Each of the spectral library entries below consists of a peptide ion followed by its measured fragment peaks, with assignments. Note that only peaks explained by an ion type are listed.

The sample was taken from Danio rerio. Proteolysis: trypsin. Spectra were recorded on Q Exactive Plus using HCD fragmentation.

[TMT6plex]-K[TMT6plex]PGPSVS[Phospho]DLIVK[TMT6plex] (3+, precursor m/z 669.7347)
    m/z=1322.78, I=453 y11-H3PO4
    m/z=885.55, I=419 y6-H3PO4
    m/z=816.53, I=255 y5
    m/z=767.48, I=153 b11-H3PO4 2+
    m/z=717.94, I=486 b10-H3PO4 2+
    m/z=710.38, I=184 b9 2+
    m/z=701.51, I=840 y4
    m/z=663.73, I=248 precursor-H2O 3+
    m/z=661.90, I=865 y11-H3PO4 2+
    m/z=661.40, I=641 b9-H3PO4 2+
    m/z=653.84, I=242 b8 2+
    m/z=637.07, I=10000 precursor-H3PO4 3+
    m/z=604.85, I=1803 b8-H3PO4 2+
    m/z=587.43, I=1250 b1
    m/z=584.86, I=143 y9-H3PO4 2+
    m/z=559.43, I=183 a1
    m/z=547.34, I=591 b7-H3PO4 2+
    m/z=512.83, I=441 b6 2+
    m/z=475.34, I=1477 y2
    m/z=463.30, I=635 b5 2+
    m/z=376.27, I=1523 y1
    m/z=371.25, I=347 b3 2+
    m/z=294.22, I=775 b1 2+
    m/z=230.17, I=1393 cleaved tag
How sure: 0.99

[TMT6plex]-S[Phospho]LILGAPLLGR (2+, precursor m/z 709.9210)
    m/z=1022.66, I=955 y10
    m/z=909.58, I=877 y9
    m/z=864.47, I=680 b6
    m/z=796.50, I=1749 y8
    m/z=766.50, I=626 b6-H3PO4
    m/z=683.41, I=1381 y7
    m/z=661.43, I=10000 precursor-H3PO4 2+ 13C
    m/z=660.93, I=8530 precursor-H3PO4 2+
    m/z=638.44, I=371 b4-H3PO4
    m/z=623.33, I=566 b3
    m/z=555.36, I=767 y5
    m/z=538.33, I=379 y5-NH3
    m/z=525.35, I=529 b3-H3PO4
    m/z=412.27, I=1473 b2-H3PO4
    m/z=397.16, I=1067 b1
    m/z=232.14, I=378 y2
    m/z=230.17, I=4189 cleaved tag
    m/z=175.12, I=1205 y1
How sure: 0.99

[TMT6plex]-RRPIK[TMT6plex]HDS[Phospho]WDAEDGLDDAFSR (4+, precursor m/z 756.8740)
    m/z=1565.64, I=338 y14-H3PO4
    m/z=1195.52, I=1050 y11
    m/z=995.44, I=986 y9
    m/z=880.41, I=1841 y8
    m/z=823.39, I=350 y7
    m/z=732.63, I=10000 precursor-H3PO4 4+ 13C
    m/z=732.38, I=9644 precursor-H3PO4 4+
    m/z=710.31, I=2018 y6
    m/z=681.43, I=476 b7 2+
    m/z=677.35, I=585 b12 3+
    m/z=610.65, I=516 b10 3+
    m/z=595.28, I=1625 y5
    m/z=480.25, I=2223 y4
    m/z=454.62, I=5283 b7 3+
    m/z=416.28, I=455 b6 3+
    m/z=409.22, I=479 y3
    m/z=262.15, I=350 y2
    m/z=230.17, I=2015 cleaved tag
    m/z=175.12, I=1353 y1
    m/z=120.08, I=613 imm F
    m/z=110.07, I=1128 imm H
    m/z=102.05, I=712 imm E
How sure: 0.99

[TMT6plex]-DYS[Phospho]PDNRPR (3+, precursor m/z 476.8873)
    m/z=789.36, I=2230 b5-H3PO4
    m/z=657.33, I=116 y5
    m/z=640.31, I=423 y5-NH3
    m/z=577.28, I=1687 b3-H3PO4
    m/z=542.31, I=193 y4
    m/z=530.26, I=221 b7-H3PO4 2+
    m/z=525.29, I=437 y4-NH3
    m/z=508.26, I=452 b2
    m/z=493.74, I=847 y8-H3PO4 2+
    m/z=480.26, I=184 a2
    m/z=444.22, I=6577 precursor-H3PO4 3+
    m/z=411.24, I=168 y3-NH3
    m/z=377.70, I=1458 y6 2+
    m/z=369.19, I=282 y6-NH3 2+
    m/z=368.69, I=114 y6-H2O 2+
    m/z=345.20, I=972 b1
    m/z=329.17, I=174 y5 2+
    m/z=320.66, I=112 y5-NH3 2+
    m/z=272.17, I=293 y2
    m/z=271.66, I=10000 y4 2+
    m/z=271.15, I=162 NR internal
    m/z=263.15, I=670 y4-NH3 2+
    m/z=255.14, I=179 y2-NH3
    m/z=230.17, I=523 cleaved tag
    m/z=175.12, I=910 y1
    m/z=136.08, I=238 imm Y
    m/z=112.09, I=381 imm R-NH3
How sure: 0.99

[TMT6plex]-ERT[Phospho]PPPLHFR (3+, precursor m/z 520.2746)
    m/z=863.49, I=5078 y7
    m/z=846.46, I=573 y7-NH3
    m/z=766.43, I=1326 y6
    m/z=749.40, I=411 y6-NH3
    m/z=669.38, I=2457 y5
    m/z=652.35, I=537 y5-NH3
    m/z=598.35, I=2910 b3-H3PO4
    m/z=572.33, I=329 y4
    m/z=570.33, I=435 b8-H3PO4 2+
    m/z=514.27, I=227 precursor-H2O 3+
    m/z=501.80, I=532 b7-H3PO4 2+
    m/z=487.61, I=9224 precursor-H3PO4 3+
    m/z=459.25, I=439 y3
    m/z=445.25, I=387 b6-H3PO4 2+
    m/z=432.25, I=1448 y7 2+
    m/z=396.73, I=250 b5-H3PO4 2+
    m/z=383.72, I=2590 y6 2+
    m/z=359.21, I=350 b1
    m/z=348.67, I=2866 b3 2+
    m/z=348.20, I=472 b4-H3PO4 2+
    m/z=335.19, I=562 y5 2+
    m/z=322.19, I=217 y2
    m/z=299.68, I=10000 b3-H3PO4 2+
    m/z=258.16, I=1545 b2 2+
    m/z=230.17, I=475 cleaved tag
    m/z=175.12, I=1290 y1
    m/z=158.09, I=225 y1-NH3
    m/z=120.08, I=378 imm F
    m/z=112.09, I=415 imm R-NH3
    m/z=110.07, I=1036 imm H
How sure: 0.99

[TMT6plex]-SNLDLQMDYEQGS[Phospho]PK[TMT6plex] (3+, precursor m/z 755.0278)
    m/z=1146.56, I=2725 b8
    m/z=1134.56, I=415 y8-H3PO4
    m/z=1129.54, I=404 b8-NH3
    m/z=1031.53, I=724 b7
    m/z=900.50, I=3533 b6
    m/z=872.50, I=515 a6
    m/z=856.47, I=766 y6-H3PO4
    m/z=808.38, I=459 y5-NH3
    m/z=772.44, I=3101 b5
    m/z=727.43, I=770 y5-H3PO4
    m/z=697.34, I=536 y4
    m/z=659.35, I=7344 b4
    m/z=599.37, I=4099 y4-H3PO4
    m/z=544.33, I=1243 b3
    m/z=542.35, I=1254 y3-H3PO4
    m/z=473.33, I=10000 y2
    m/z=431.24, I=843 b2
    m/z=376.27, I=5059 y1
    m/z=375.13, I=514 QMD internal
    m/z=317.20, I=402 b1
    m/z=300.19, I=978 y4-H3PO4 2+
    m/z=293.11, I=678 YE internal
    m/z=265.12, I=458 YE-CO internal
    m/z=247.07, I=801 MD internal
    m/z=242.15, I=690 LQ internal
    m/z=237.17, I=991 y2 2+
    m/z=230.17, I=5200 cleaved tag
    m/z=136.08, I=5405 imm Y
    m/z=104.05, I=1105 imm M
    m/z=102.05, I=1000 imm E
    m/z=101.07, I=1919 imm Q
How sure: 0.99